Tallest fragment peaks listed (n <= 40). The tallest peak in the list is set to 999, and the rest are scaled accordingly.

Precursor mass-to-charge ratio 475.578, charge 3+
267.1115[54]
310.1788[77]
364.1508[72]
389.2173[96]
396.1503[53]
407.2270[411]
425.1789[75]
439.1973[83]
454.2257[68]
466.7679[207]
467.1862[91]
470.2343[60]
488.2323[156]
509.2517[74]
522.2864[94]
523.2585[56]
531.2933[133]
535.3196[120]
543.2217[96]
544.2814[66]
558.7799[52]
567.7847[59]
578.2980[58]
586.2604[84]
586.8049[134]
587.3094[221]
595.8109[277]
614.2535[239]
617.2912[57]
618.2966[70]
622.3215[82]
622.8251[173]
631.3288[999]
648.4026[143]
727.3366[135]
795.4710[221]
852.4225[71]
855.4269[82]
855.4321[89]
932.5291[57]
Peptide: YAEEHFIKPYK
Posterior probability: 99%
Share of listed intensity explained: 59% | Backbone bonds with an ion: 8 of 10 | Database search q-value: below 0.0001 | Precursor neutral mass: 1423.712 Da
Ions assigned:
| m/z | ion |
|---|---|
| 631.3288 | y10²⁺ |
| 407.2270 | y3 |
| 595.8109 | y9²⁺ |
| 795.4710 | y6 |
| 466.7679 | y7²⁺ |
| 648.4026 | y5 |
| 586.8049 | y9-H2O²⁺ |
| 531.2933 | y8²⁺ |
| 535.3196 | y4 |
| 389.2173 | y3-H2O |
| 522.2864 | y8-H2O²⁺ |
| 467.1862 | internal-AEEH |
| 622.3215 | y10-H2O²⁺ |
| 364.1508 | b3 |
| 932.5291 | y7 |
| 396.1503 | internal-EEH |

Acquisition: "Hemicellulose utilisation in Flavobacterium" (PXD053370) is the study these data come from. Taxon: Flavobacterium sp. F52. Whole-cell proteomics of Flavobacterium strains grown on xyloglucan versus glucose as sole carbon source to identify the machinery for xyloglucan utilisation. Triplicate cultures were compared by label-free quantification, revealing an induced polysaccharide utilisation locus (XyGUL). Sample conditions: strain: DSM2064 (UW101); material: whole cells; medium: minimal A medium with xyloglucan. The digest was prepared with trypsin. MS/MS acquired on Orbitrap Fusion.